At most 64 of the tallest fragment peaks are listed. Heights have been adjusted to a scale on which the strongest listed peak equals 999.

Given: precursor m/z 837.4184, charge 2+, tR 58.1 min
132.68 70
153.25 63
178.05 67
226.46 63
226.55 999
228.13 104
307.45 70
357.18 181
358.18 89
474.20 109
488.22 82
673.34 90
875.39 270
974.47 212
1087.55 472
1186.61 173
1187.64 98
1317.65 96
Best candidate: INEMVIVSDVNNGNR (confident, 99%)
Molecular formula: C68H116N22O25S
Calculated monoisotopic mass: 1672.8203 Da
Intensity explained: 54%
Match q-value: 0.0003
Species: Fervidobacterium gondwanense
Order not shown by the fragments: I1-N2, S8-D9, V10-R15
Fragment annotation:
132.68 70 ?
153.25 63 ?
178.05 67 ?
226.46 63 ?
226.55 999 ?
228.13 104 b2
307.45 70 ?
357.18 181 b3
358.18 89 ?
474.20 109 internal NEMV
488.22 82 b4
673.34 90 y6
875.39 270 y8
974.47 212 y9
1087.55 472 y10
1186.61 173 y11
1187.64 98 ?
1317.65 96 y12

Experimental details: The sample derives from Fervidobacterium gondwanense DSM 13020. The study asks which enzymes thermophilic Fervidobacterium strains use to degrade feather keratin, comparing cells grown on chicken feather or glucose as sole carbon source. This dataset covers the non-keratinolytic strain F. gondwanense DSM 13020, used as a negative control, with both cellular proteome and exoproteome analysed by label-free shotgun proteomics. Sample conditions: strain: DSM 13020; genome: CP126501. Digestion enzyme: trypsin. Acquired on Orbitrap Exploris 480.